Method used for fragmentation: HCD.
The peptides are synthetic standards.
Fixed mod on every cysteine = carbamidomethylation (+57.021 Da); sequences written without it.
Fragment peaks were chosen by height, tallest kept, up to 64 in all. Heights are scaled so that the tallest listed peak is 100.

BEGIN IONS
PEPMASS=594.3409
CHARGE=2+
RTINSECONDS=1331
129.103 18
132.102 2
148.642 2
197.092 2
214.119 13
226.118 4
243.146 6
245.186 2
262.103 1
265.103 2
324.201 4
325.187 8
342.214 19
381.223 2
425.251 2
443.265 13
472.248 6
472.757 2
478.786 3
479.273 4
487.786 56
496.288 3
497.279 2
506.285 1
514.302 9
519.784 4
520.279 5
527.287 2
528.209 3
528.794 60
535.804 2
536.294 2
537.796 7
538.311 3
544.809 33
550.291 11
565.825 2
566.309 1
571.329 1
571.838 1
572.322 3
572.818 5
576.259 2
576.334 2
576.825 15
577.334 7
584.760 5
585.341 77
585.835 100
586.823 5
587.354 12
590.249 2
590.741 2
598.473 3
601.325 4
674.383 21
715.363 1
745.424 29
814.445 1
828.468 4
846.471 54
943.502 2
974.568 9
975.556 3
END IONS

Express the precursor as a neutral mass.
(m/z − 1.00728) × 2 = 1186.667 Da.

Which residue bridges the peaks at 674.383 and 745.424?
Observed difference: 71.041. Matching residue: alanine (A). Residue mass: 71.037.

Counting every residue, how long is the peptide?
Residue count: 11.

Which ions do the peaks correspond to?
y1 = 132.10 | y2 = 245.19 | y5 = 587.35 | y6 = 674.38 | y7 = 745.42 | y8 = 846.47 | y9 = 974.57 | y9^2 = 487.79 | y10^2 = 544.81 | b2 = 214.12 | b3 = 342.21 | b4 = 443.27 | b5 = 514.30 | b6 = 601.33 | b8 = 814.45 | b9 = 943.50 | b9^2 = 472.25 | b10^2 = 528.79 | y8-H2O = 828.47 | y9-H2O^2 = 478.79 | y9-NH3^2 = 479.27 | y10-H2O^2 = 535.80 | y10-NH3^2 = 536.29 | b2-NH3 = 197.09 | b3-H2O = 324.20 | b3-NH3 = 325.19 | b4-H2O = 425.25 | b5-H2O = 496.29 | b5-NH3 = 497.28 | b10-H2O^2 = 519.78 | b10-NH3^2 = 520.28 | precursor-H2O^2 = 585.34 | precursor-NH3^2 = 585.84 | int(NK) = 243.15

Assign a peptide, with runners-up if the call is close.
VNKTASGRELL
Chance of being right: 99%

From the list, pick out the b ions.
b2, b3, b4, b5, b6, b8, b9 and b10.

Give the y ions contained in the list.
y1, y2, y5, y6, y7, y8, y9 and y10.

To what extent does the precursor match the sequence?
By calculation the m/z is 594.3408, which means an error of +0.2 ppm.

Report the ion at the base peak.
The peak at m/z 585.835 is the ion precursor-NH3^2, which here means the whole peptide after loss of ammonia.